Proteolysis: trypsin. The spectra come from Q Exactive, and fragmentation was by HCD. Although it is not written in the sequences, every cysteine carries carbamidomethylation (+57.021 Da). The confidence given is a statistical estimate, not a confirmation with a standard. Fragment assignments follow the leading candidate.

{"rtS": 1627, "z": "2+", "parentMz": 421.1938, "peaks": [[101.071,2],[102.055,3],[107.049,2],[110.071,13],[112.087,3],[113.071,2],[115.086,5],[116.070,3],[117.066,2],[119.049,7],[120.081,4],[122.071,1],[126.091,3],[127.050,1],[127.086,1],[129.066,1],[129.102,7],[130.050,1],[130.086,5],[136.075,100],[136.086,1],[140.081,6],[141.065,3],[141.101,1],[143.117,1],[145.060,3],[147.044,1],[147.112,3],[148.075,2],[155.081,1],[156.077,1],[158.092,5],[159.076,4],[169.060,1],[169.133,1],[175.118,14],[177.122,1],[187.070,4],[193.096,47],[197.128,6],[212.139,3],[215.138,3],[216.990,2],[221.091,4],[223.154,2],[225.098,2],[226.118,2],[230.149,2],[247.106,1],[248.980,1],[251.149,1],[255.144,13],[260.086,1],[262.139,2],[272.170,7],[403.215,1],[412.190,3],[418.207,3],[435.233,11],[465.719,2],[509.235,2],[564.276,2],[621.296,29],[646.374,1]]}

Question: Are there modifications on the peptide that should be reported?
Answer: No, there is none to report.

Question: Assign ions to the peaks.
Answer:
- imm(E), 102.055
- imm(R-NH3), 112.087
- imm(Y), 136.075
- y1-NH3, 158.092
- int. GE-CO, 159.076
- int. GE-H2O, 169.060
- y1, 175.118
- int. GE, 187.070
- a2, 193.096
- b2, 221.091
- y2-NH3, 255.144
- y2, 272.170
- prec-H2O^2, 412.190
- y3-NH3, 418.207
- y3, 435.233
- y4, 564.276
- y5, 621.296

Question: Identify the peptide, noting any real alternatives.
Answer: GYGEYPR - highly likely

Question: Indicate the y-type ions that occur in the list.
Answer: y1, y2, y3, y4 and y5.